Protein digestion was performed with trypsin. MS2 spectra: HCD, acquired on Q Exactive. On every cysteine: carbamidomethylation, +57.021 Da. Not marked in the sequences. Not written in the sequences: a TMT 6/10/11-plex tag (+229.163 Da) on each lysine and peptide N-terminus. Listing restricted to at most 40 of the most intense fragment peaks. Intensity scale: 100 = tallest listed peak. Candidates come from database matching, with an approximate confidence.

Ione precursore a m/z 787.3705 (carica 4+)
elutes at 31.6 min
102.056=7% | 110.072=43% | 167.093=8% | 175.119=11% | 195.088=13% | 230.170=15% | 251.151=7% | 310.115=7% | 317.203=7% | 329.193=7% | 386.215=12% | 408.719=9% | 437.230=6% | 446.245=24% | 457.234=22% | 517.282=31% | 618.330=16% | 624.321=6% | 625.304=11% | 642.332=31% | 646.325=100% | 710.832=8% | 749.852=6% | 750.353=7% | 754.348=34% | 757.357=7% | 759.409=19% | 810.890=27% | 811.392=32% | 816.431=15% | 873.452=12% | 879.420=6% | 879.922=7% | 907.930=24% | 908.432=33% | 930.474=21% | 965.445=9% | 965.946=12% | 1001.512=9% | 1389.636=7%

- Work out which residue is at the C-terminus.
  Arginine (R)

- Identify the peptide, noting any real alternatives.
  - SEAELGGGASEDGHLSFTGSDRDQQGPGR - 99%

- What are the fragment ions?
  102.056 -> E immonium, 110.072 -> H immonium, 167.093 -> int GH-CO, 175.119 -> y1, 195.088 -> int GH, 230.170 -> whole tag, 251.151 -> int HL, 310.115 -> int DGH, 317.203 -> b1, 329.193 -> y3, 386.215 -> y4, 446.245 -> b2, 457.234 -> y8++, 517.282 -> b3, 618.330 -> a4, 625.304 -> y6-NH3, 642.332 -> y6, 646.325 -> b4, 710.832 -> y13++, 754.348 -> y14++, 757.357 -> y7, 759.409 -> b5, 810.890 -> y15++, 811.392 -> b15-H2O++, 816.431 -> b6, 873.452 -> b7, 879.420 -> y16++, 879.922 -> y16++ 13C, 907.930 -> y17++, 908.432 -> y17++ 13C, 930.474 -> b8, 965.445 -> y18++, 965.946 -> y18++ 13C, 1001.512 -> b9, 1389.636 -> b13

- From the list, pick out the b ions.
  b1, b2, b3, b4, b5, b6, b7, b8, b9 and b13.

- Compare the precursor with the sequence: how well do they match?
  The error is +0.9 ppm relative to the theoretical m/z of 787.3698.

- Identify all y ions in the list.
  y1, y3, y4, y6, y7, y8, y13, y14, y15, y16, y17 and y18.

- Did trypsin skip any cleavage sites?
  Uncut after R22; total 1.